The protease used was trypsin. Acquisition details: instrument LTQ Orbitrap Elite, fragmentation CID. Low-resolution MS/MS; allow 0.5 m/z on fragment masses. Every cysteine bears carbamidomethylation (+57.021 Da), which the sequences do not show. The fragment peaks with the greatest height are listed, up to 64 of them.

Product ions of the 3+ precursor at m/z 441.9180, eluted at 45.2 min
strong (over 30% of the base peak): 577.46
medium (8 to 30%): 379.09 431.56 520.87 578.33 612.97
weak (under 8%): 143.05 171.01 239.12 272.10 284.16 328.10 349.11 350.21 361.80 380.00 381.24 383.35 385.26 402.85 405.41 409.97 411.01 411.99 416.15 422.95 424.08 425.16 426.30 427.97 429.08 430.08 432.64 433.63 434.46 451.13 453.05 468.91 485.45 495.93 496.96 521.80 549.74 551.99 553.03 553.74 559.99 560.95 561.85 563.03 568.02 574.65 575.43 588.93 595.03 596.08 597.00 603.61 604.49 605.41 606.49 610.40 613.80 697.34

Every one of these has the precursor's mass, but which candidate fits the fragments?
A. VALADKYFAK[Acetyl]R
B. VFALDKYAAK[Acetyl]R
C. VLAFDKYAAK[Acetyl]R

Best fit: A
Matched b and y ion counts: 11 for A, 4 for B and 6 for C.

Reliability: very strong
Peak identities:
171.01 → b(2)
284.16 → b(3)
416.15 → y(3)
520.87 → y(8)++
577.46 → y(9)++
612.97 → y(10)++